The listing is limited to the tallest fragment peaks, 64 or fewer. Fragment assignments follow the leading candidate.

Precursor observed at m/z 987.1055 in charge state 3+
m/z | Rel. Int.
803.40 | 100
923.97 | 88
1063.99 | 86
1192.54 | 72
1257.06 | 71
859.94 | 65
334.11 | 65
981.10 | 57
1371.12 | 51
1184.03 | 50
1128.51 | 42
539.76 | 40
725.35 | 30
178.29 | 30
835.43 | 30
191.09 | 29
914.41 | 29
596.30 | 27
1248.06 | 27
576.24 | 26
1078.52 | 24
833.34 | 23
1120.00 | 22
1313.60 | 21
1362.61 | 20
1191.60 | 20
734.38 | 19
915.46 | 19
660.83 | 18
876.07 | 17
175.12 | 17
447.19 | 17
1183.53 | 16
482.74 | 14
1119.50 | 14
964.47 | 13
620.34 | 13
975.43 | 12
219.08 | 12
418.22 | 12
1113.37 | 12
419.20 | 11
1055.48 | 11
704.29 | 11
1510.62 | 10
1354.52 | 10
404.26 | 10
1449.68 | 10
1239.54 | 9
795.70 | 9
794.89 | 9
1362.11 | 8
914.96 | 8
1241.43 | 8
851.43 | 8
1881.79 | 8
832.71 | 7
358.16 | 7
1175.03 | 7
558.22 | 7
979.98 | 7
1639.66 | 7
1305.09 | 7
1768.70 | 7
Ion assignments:
y1: 175.12
a2: 191.09
b2: 219.08
b3: 334.11
DLE internal: 358.16
y3: 404.26
y7++: 418.22
a4: 419.20
b4: 447.19
y8++: 482.74
y9++: 539.76
b5-H2O: 558.22
b5: 576.24
y10++: 596.30
y5: 620.34
y11++: 660.83
b6: 704.29
y12++: 725.35
y6: 734.38
y13-NH3++: 794.89
y13++: 803.40
b7: 833.34
y7: 835.43
y14-NH3++: 851.43
y14++: 859.94
y21+++: 876.07
y22+++: 914.41
y15-H2O++: 914.96
y15-NH3++: 915.46
y15++: 923.97
y8: 964.47
y16-NH3++: 979.98
precursor-H2O+++: 981.10
y17-NH3++: 1055.48
y17++: 1063.99
y9: 1078.52
b9: 1113.37
y18-H2O++: 1119.50
y18-NH3++: 1120.00
y18++: 1128.51
y19-H2O++: 1183.53
y19-NH3++: 1184.03
y10: 1191.60
y19++: 1192.54
b10: 1241.43
y20-H2O++: 1248.06
y20++: 1257.06
y21-NH3++: 1305.09
y21++: 1313.60
b11: 1354.52
y22-H2O++: 1362.11
y22-NH3++: 1362.61
y22++: 1371.12
y12: 1449.68
b12: 1510.62
b13: 1639.66
b14: 1768.70
b15: 1881.79
Rank 1: SMDLEQEC[Trioxidation]EQLREELNETNSETKR
Est. probability: 0.90
Mods: trioxidation on C8; Formula: C115H191N35O52S2; Monoisotopic mass: 2958.2819 Da; Precursor error: +4.3 ppm; Backbone bonds with an ion: 19 of 23; Protein match: DNA-directed RNA polymerase subunit beta' (rpoC, P0A8T8); Protein positions: 191-214; Precursor neutral mass: 2958.295 Da

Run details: The sample is from Escherichia coli. The study examines how the 30S ribosomal subunit is recruited to mRNAs by ribosomal protein bS1 and RNA polymerase, combining cryo-EM, single-molecule fluorescence and whole-cell cross-linking mass spectrometry. These runs are peptide size-exclusion fractions of one cross-linked E. coli sample enriched by RNA polymerase (RpoB) pull-down, each injected once or twice. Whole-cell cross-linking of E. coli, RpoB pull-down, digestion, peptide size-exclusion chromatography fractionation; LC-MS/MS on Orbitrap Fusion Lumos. Sample conditions: fraction: peptide SEC fraction 8. Proteins were digested with trypsin. Data were collected with HCD fragmentation on Orbitrap Fusion Lumos.